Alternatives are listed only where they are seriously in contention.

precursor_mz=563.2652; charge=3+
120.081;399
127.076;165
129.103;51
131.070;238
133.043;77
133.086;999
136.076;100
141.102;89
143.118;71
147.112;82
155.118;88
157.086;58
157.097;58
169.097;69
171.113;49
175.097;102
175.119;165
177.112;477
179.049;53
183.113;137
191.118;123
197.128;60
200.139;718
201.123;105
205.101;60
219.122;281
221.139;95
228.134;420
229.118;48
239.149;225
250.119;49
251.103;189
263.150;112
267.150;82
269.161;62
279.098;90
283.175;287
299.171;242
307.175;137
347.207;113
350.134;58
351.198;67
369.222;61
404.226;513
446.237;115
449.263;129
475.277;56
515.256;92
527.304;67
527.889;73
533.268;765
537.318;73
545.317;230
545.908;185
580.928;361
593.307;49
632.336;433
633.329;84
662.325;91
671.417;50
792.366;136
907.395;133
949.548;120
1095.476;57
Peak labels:
mz,ion
120.081,Imm-F
133.043,Imm-C(cam)
175.119,y1+
200.139,a2+
201.123,internal-VE-CO
228.134,b2+
229.118,internal-VE
299.171,b3+
347.207,y3+
404.226,y4+
446.237,b4+
515.256,y5-H2O+
533.268,y5+
593.307,b5+
632.336,y6+
662.325,b6-H2O+
792.366,y7+
907.395,y8+
1095.476,y10+
Match: NIAFFSTN(+0.98)C(+57.02)VEGTAR, 99%
Modifications: deamidation on N8 and carbamidomethylation on C9; Chemical formula: C72H110N20O25S; Precursor error: +3.9 ppm; Share of listed intensity explained: 42%; Protein: Sodium/potassium-transporting ATPase subunit alpha-1 (ATP1A1, P05023); Position in protein: 241-255

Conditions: Sampled organism(s): Homo sapiens. Enzymatic digestion was performed using trypsin. Precursors were fragmented using HCD.